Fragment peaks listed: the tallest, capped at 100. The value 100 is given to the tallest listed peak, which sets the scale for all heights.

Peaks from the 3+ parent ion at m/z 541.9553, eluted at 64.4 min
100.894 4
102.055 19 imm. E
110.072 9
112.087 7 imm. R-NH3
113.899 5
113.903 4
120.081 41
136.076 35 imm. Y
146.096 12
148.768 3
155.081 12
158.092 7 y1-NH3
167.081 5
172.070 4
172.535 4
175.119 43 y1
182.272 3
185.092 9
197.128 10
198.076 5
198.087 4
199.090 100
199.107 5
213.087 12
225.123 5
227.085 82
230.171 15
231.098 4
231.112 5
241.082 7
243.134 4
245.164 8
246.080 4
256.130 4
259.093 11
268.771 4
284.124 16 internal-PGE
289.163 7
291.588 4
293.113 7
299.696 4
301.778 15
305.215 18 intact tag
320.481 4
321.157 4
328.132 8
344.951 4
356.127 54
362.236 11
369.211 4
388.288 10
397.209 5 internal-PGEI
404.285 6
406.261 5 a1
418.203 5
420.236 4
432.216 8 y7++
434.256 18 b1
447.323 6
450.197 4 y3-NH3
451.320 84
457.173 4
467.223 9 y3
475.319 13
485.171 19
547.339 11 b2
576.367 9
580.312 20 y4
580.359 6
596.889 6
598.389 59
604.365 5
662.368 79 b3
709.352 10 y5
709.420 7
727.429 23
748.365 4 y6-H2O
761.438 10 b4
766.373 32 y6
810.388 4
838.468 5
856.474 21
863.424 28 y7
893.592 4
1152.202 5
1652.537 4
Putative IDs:
- (tmtpro)-ELDVPGEIYER, probability 50%
- (tmtpro)-EIDVPGEIYER, probability 50%

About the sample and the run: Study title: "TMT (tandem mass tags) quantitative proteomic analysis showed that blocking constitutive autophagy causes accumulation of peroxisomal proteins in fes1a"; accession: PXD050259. The biological material was derived from Arabidopsis thaliana. The sample: material: seedlings; medium: MS solid medium. Cleavage enzyme: trypsin. How were the spectra acquired? On Q Exactive HF, using HCD.